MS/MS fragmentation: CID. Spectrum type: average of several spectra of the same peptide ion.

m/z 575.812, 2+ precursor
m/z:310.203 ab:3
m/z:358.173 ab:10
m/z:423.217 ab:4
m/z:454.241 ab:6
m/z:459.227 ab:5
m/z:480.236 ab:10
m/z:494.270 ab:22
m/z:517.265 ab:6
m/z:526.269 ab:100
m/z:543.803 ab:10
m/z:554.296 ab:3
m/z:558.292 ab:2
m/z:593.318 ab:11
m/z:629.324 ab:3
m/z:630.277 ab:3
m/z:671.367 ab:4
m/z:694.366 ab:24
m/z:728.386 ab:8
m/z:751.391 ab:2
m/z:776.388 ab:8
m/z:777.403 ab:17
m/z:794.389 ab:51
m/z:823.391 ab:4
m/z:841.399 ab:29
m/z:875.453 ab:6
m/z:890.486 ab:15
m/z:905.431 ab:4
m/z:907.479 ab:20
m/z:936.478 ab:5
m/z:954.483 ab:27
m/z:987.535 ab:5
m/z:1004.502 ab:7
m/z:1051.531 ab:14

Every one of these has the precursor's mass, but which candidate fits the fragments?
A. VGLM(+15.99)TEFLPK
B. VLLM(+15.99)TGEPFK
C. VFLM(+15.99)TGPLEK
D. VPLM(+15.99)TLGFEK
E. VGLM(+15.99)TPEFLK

Best fit: D
Ion types: b and y; matched: 5 for A, 3 for B, 4 for C, 14 for D and 3 for E.

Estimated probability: 99%
Explained peaks: 423.22 y3, 480.24 y4, 593.32 y5, 694.37 y6, 841.40 y7, 954.48 y8, 1051.53 y9, 526.27 y9++, 310.20 b3, 558.29 b5, 671.37 b6, 728.39 b7, 875.45 b8, 1004.50 b9, 777.40 y7-CH4SO, 823.39 y7-H2O, 890.49 y8-CH4SO, 936.48 y8-H2O, 987.54 y9-CH4SO, 494.27 y9-CH4SO++, 517.27 y9-H2O++, 543.80 precursor-CH4SO++, 358.17 int. PLM(+15.99), 629.32 int. PLM(+15.99)TLG